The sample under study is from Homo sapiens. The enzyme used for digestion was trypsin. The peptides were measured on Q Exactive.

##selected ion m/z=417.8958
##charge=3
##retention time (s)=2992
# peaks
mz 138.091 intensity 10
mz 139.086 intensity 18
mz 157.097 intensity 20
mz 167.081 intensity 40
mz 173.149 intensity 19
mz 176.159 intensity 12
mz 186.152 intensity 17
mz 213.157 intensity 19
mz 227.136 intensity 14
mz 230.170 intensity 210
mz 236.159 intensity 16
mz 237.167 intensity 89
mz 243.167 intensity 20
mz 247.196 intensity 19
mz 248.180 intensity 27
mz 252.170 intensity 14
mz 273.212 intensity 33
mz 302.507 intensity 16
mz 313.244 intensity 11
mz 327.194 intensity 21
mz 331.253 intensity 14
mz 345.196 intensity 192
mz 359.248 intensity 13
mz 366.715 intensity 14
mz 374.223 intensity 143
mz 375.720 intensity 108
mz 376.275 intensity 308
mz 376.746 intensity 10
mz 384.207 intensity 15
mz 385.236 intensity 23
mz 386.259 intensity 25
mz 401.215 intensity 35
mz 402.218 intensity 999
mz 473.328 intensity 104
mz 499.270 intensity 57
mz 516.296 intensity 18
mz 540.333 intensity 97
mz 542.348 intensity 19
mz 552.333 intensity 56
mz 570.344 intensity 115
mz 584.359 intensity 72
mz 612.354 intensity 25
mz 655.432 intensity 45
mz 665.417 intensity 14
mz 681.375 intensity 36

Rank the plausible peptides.
[+229.1629]-DGPIS[+79.9663]PK[+229.1629]
ID confidence: near certain, 99%

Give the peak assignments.
230.170: whole tag | 237.167: y2++ | 345.196: b1 | 359.248: y1-NH3 | 374.223: a2 | 376.275: y1 | 376.746: y5-H3PO4++ | 384.207: b2-H2O | 385.236: precursor-H3PO4+++ | 402.218: b2 | 473.328: y2 | 499.270: b3 | 542.348: y3-H3PO4 | 584.359: a4 | 612.354: b4 | 655.432: y4-H3PO4 | 681.375: b5-H3PO4

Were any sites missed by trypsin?
Missed sites: 0.

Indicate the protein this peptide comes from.
PH-interacting protein (PHIP, Q8WWQ0), residues 907 to 913.